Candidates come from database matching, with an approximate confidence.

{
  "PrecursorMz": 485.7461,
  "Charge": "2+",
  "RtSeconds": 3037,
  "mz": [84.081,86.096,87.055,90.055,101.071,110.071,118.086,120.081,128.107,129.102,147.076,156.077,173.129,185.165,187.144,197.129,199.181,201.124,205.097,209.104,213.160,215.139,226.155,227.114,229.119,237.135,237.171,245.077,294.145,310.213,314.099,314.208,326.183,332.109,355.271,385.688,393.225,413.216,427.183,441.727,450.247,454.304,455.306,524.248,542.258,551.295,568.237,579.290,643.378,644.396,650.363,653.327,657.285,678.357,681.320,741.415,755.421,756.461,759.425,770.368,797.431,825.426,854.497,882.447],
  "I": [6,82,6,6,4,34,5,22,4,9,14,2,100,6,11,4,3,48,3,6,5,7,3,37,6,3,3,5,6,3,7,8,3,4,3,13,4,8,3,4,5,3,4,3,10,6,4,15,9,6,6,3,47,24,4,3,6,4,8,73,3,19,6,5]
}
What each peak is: {"86.096": "immonium L/I", "90.055": "y1", "110.071": "immonium H", "173.129": "a2", "201.124": "b2", "209.104": "y2-H2O", "227.114": "y2", "229.119": "int ID", "237.135": "int VH", "245.077": "int DE", "314.099": "int DES-H2O", "314.208": "b3", "326.183": "y3", "332.109": "int DES", "385.688": "y7²⁺", "413.216": "y4", "524.248": "y5-H2O", "542.258": "y5", "657.285": "y6", "770.368": "y7"}
Rank 1: SLIDESVHA (very high, 99%)
Modified residues: none; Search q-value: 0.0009; Species: Homo sapiens; Precursor neutral mass: 969.478 Da; Residues whose order the peaks leave open: S1-L2

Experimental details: Sample from Homo sapiens. The sample: run type: fraction series; strain: SK-N-MC expressing HLA-A*02:01; material: cells; health: Ewing sarcoma; treatment: interferon gamma; dose: 100 IU/mL; time: 24 h; extract: HLA class I peptides (bb7.2 immunoprecipitation); fraction: 6. Digestion: none; peptides measured without protease treatment. Acquisition: HCD on Orbitrap Fusion.